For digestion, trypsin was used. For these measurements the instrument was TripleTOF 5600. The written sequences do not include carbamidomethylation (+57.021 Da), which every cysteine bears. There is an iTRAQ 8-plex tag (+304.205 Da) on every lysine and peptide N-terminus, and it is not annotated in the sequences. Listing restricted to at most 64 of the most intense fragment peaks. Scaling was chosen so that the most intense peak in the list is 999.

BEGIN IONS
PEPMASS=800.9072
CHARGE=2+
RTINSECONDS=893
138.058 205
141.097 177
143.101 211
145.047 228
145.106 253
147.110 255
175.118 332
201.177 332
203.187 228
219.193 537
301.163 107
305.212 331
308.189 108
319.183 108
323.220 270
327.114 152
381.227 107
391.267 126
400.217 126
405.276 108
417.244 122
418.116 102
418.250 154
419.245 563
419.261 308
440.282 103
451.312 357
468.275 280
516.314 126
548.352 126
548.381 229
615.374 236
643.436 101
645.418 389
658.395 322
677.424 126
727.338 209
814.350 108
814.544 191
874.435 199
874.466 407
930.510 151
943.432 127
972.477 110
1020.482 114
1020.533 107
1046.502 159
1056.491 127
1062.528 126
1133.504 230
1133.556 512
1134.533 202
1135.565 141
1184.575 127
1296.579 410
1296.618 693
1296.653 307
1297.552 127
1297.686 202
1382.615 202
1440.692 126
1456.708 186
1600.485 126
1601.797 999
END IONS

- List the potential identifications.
  YSGDSELQLER
Est. probability: 99%

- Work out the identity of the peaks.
  175.118 -> y1+ +R, 417.244 -> y3+ +LE, 658.395 -> y5+ +LQ, 874.466 -> y7+ +SE, 1046.502 -> y9+ +GD, 1133.556 -> y10+ +S, 468.275 -> b1+ +Y, 943.432 -> b6+, 1184.575 -> b8+ +LQ, 400.217 -> y3-NH3+, 972.477 -> y8-NH3+, 440.282 -> a1+, 305.212 -> cleaved tag

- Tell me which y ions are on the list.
  y1, y3, y5, y7, y9 and y10.

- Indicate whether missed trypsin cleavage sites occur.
  Missed sites: 0.

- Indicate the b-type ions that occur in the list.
  b1, b6 and b8.